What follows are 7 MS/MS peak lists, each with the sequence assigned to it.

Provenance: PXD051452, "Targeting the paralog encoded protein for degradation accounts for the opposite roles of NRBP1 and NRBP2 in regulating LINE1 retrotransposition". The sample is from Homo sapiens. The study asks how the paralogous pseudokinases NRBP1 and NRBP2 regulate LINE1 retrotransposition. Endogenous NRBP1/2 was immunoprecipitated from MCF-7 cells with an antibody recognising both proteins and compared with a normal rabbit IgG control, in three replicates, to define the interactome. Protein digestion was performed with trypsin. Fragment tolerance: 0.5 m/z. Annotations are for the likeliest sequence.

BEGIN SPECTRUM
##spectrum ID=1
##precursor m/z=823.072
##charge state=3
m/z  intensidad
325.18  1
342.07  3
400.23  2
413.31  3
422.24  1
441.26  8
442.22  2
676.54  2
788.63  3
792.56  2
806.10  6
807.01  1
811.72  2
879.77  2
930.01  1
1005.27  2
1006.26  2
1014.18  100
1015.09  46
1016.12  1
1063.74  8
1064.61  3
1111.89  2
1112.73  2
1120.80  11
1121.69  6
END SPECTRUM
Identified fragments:
- b3, 342.07
- a4, 413.31
- b4, 441.26
- b4 iso1, 442.22
- y19³⁺, 676.54
- y15²⁺, 806.10
- y19²⁺, 1014.18
- y20²⁺, 1063.74
- y21²⁺, 1120.80
Call: NLNVPATFPNSFPSHTEHSTAAK
Estimated confidence: fairly confident
Calculated monoisotopic mass: 2466.1928 Da | Source protein: Centriolar coiled-coil protein of 110 kDa (CCP110, O43303) | Measured neutral mass: 2466.194 Da

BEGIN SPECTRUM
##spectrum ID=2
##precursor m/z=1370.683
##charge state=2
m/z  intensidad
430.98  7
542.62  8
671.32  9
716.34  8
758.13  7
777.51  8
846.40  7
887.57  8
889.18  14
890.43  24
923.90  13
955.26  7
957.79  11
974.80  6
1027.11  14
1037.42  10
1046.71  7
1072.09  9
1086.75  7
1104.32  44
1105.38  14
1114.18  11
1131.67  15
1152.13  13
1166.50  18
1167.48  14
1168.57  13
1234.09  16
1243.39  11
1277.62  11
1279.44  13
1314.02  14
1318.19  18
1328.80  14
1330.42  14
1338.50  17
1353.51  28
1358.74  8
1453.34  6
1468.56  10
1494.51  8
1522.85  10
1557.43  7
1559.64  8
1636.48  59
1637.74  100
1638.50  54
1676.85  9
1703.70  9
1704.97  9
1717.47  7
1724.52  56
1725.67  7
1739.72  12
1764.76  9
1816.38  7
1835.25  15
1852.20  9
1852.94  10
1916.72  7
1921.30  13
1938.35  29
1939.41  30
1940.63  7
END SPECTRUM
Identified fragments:
- y3-NH3, 430.98
- b6-H2O, 671.32
- b8, 889.18
- y8, 1037.42
- b10, 1104.32
- b10 iso1, 1105.38
- y9, 1166.50
- y9 iso1, 1167.48
- y10, 1279.44
- b12-H2O, 1330.42
- b14-NH3, 1557.43
- y13, 1636.48
- b15, 1703.70
Call: FLDALELSQSPM[+15.9949]LLELM[+15.9949]TEVLC[+57.0215]R
Estimated confidence: fairly confident
Calculated monoisotopic mass: 2739.3533 Da | Source protein: DNA-dependent protein kinase catalytic subunit (PRKDC, P78527) | Measured neutral mass: 2739.351 Da

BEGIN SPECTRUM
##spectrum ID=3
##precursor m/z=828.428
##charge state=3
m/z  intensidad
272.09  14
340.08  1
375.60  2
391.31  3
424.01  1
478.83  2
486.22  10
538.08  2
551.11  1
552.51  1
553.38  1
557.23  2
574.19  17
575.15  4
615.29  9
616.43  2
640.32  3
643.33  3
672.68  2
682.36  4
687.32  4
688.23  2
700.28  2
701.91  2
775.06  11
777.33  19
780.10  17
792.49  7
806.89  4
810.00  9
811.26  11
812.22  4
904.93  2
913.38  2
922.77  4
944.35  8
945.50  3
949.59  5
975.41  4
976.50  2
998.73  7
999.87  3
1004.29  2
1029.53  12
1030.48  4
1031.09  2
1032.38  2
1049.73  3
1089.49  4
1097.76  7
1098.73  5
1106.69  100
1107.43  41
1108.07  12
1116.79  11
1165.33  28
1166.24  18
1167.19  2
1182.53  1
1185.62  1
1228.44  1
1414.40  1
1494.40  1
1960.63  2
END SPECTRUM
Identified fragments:
- y2, 272.09
- y17³⁺, 615.29
- y21³⁺, 777.33
- y17²⁺, 922.77
- y9-NH3, 944.35
- b19²⁺, 998.73
- y18²⁺, 1004.29
- b21-H2O²⁺, 1097.76
- b21²⁺, 1106.69
- y20-H2O²⁺, 1107.43
- y20²⁺, 1116.79
- y21²⁺, 1165.33
- b11, 1185.62
Call: GPPPQYPHVVLAHETTTAVTDPR
Estimated confidence: fairly confident
Calculated monoisotopic mass: 2482.2605 Da | Source protein: Angiomotin-like protein 2 (AMOTL2, Q9Y2J4) | Measured neutral mass: 2482.262 Da

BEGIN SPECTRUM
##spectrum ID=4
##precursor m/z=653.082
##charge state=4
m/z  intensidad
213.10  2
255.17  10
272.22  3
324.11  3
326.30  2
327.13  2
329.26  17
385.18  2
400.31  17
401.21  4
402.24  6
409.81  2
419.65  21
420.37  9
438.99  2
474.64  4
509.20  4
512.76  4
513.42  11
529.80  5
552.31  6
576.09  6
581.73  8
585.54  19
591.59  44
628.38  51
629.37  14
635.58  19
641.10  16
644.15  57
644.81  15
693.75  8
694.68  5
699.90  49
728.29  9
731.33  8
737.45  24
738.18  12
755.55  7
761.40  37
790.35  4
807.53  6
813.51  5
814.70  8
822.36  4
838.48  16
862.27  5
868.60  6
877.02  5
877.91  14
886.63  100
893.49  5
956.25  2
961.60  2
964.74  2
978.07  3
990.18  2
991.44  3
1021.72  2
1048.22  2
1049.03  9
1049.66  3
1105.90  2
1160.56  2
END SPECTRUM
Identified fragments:
- y3, 329.26
- y4, 400.31
- y4 iso1, 401.21
- y8²⁺, 419.65
- y5, 513.42
- b18³⁺, 591.59
- y6, 628.38
- y6 iso1, 629.37
- b21³⁺, 699.90
- b15²⁺ or y21³⁺, 728.29
- b22³⁺, 737.45
- b23³⁺, 761.40
- b17-H2O²⁺, 813.51
- b17²⁺, 822.36
- y8, 838.48
- b18-H2O²⁺ or b18-NH3²⁺, 877.91
- b18²⁺, 886.63
- y18²⁺, 956.25
- y20²⁺, 1048.22
- b21²⁺, 1049.03
Call: APSATSPSGQLPHHSSTQPLDLAPGR
Estimated confidence: fairly confident
Calculated monoisotopic mass: 2608.2994 Da | Source protein: Ataxin-1-like (ATXN1L, P0C7T5) | Measured neutral mass: 2608.299 Da

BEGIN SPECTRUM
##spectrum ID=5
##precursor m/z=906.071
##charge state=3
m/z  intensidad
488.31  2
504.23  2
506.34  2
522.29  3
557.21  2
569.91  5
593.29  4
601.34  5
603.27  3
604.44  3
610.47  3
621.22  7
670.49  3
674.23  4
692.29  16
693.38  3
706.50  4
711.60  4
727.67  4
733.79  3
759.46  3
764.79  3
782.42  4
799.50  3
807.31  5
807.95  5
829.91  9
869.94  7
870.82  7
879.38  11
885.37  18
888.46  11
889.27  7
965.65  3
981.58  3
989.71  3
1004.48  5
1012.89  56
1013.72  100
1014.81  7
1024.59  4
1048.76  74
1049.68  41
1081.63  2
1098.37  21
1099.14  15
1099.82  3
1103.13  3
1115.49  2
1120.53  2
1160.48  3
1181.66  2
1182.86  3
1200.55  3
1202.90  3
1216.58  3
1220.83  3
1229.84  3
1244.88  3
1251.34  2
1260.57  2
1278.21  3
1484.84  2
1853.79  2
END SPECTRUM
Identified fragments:
- b5, 522.29
- y11²⁺, 601.34
- b6-H2O, 603.27
- b6, 621.22
- b7-H2O, 674.23
- b7, 692.29
- b7 iso1, 693.38
- y13²⁺, 733.79
- y7-NH3, 782.42
- y7, 799.50
- y18²⁺, 1012.89
- y19²⁺, 1048.76
- y20²⁺, 1098.37
Call: DDSGM[+15.9949]VAPSNIFHQPM[+15.9949]ASGFVDFSK
Estimated confidence: fairly confident
Calculated monoisotopic mass: 2715.1945 Da | Source protein: Ankyrin repeat and KH domain-containing protein 1 (ANKHD1, Q8IWZ3) | Measured neutral mass: 2715.191 Da

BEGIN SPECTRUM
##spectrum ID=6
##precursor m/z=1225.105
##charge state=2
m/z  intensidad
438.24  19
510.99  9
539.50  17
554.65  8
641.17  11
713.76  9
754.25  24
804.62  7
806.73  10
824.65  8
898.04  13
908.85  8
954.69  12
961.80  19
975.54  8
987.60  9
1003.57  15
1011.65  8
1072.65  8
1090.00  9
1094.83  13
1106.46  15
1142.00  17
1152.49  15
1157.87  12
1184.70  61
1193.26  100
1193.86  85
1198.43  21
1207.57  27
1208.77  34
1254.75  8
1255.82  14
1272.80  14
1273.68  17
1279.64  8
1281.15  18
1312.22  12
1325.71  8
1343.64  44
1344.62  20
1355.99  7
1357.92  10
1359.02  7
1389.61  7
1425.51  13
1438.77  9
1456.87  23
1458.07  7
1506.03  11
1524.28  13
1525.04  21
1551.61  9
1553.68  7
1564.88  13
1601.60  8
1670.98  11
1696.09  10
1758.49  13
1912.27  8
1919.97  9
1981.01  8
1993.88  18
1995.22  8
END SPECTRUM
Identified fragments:
- y4, 438.24
- y5, 539.50
- y7, 754.25
- y9, 954.69
- b9-H2O, 975.54
- y19-H2O²⁺, 987.60
- y10, 1011.65
- b10, 1106.46
- y12-H2O, 1254.75
- y12, 1272.80
- b12-H2O, 1273.68
- y13-H2O, 1325.71
- y13, 1343.64
- y13 iso1, 1344.62
- b13, 1438.77
- y14, 1456.87
- y16, 1670.98
- b19-H2O, 1993.88
Call: SQLEAYSTLLANM[+15.9949]GSLSQTPGHK
Estimated confidence: fairly confident
Calculated monoisotopic mass: 2448.1955 Da | Source protein: Ataxin-1 (ATXN1, P54253) | Measured neutral mass: 2448.195 Da

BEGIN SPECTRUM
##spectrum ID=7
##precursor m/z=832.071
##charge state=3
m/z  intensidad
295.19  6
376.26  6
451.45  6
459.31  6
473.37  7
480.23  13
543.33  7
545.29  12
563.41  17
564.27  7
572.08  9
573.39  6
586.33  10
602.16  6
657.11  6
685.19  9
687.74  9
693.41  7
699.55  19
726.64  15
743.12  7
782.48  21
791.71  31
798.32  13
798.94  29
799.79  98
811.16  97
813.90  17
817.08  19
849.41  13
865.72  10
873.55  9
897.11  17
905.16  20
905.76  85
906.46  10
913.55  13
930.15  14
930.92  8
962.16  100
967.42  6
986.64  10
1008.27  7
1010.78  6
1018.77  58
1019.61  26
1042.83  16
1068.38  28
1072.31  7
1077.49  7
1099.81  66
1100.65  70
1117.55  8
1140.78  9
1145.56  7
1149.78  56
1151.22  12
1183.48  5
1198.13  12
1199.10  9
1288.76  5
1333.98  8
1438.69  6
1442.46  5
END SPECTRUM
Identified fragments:
- b4, 459.31
- y4, 480.23
- b10-H2O²⁺, 586.33
- b13-H2O²⁺, 743.12
- y13-H2O²⁺, 782.48
- y13²⁺, 791.71
- y15²⁺, 905.76
- b8, 913.55
- y16²⁺, 962.16
- b17²⁺, 1008.27
- y17²⁺, 1018.77
- b9, 1042.83
- y18²⁺, 1099.81
- y19-H2O²⁺, 1140.78
- y19²⁺, 1149.78
- y20²⁺, 1198.13
- y11-NH3, 1288.76
Call: VPVYILLDEM[+15.9949]NAQHFLDM[+15.9949]ADK
Estimated confidence: confident
Calculated monoisotopic mass: 2493.1920 Da | Source protein: Protein FAM83H (FAM83H, Q6ZRV2) | Measured neutral mass: 2493.191 Da